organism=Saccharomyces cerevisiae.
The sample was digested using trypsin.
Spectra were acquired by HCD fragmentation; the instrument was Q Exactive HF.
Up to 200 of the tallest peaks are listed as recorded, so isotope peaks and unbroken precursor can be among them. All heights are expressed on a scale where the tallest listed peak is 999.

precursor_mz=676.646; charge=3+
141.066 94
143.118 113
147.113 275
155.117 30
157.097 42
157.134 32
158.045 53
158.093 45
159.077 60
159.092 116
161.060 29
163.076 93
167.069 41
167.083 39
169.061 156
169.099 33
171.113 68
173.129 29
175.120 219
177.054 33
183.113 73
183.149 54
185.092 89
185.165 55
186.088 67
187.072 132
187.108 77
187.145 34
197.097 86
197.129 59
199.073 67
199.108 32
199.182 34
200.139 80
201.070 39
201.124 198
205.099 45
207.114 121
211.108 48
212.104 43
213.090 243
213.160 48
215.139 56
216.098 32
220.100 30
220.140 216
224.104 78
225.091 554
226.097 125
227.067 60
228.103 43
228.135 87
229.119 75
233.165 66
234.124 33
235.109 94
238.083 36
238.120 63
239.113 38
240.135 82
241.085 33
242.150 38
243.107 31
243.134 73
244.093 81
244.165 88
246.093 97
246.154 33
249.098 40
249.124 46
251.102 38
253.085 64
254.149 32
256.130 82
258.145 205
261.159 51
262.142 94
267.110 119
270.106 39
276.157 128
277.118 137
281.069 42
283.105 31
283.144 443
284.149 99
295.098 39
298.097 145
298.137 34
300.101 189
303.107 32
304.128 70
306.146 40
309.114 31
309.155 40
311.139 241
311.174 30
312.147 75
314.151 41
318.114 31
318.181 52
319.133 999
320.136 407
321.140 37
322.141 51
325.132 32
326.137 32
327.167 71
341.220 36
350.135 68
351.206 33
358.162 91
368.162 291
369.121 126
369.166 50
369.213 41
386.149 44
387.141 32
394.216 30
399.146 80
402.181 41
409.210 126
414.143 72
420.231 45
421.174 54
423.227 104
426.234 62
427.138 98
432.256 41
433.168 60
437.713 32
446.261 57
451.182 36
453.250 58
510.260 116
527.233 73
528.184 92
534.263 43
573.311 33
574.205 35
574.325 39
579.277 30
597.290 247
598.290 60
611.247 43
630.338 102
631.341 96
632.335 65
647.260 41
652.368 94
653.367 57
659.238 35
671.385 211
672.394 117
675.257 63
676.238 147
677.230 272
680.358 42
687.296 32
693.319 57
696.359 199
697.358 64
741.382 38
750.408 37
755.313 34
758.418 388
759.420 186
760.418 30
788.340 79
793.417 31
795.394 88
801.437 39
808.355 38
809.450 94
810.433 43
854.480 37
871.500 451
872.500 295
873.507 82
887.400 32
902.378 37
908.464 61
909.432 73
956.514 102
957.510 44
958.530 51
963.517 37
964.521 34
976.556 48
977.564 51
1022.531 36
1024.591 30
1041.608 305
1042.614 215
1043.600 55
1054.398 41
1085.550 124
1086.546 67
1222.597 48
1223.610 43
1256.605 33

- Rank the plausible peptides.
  {"EGMNLTC[Carbamidomethyl]HEFIVSSFEK": "99%"}

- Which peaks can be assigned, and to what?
  147.11 is y1+ | 159.08 is a2+ | 169.06 is b2-H2O+ | 187.07 is b2+ | 258.15 is y2-H2O+ | 276.16 is y2+ | 300.10 is b3-H2O+ | 318.11 is b3+ | 414.14 is b4-H2O+ | 423.23 is y3+ | 510.26 is y4+ | 527.23 is b5-H2O+ | 579.28 is y5-H2O+ | 597.29 is y5+ | 598.29 is y5+ isotope | 696.36 is y6+ | 697.36 is y6+ isotope | 809.45 is y7+ | 956.51 is y8+ | 957.51 is y8+ isotope | 1054.40 is b9-H2O+ | 1085.55 is y9+ | 1086.55 is y9+ isotope | 1222.60 is y10+ | 1223.61 is y10+ isotope

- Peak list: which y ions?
  y1, y2, y3, y4, y5, y6, y7, y8, y9 and y10.

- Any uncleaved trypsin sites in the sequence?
  Missed cleavages: none.

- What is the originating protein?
  Trehalose synthase complex regulatory subunit TPS3 (TPS3, P38426), residues 674 to 690.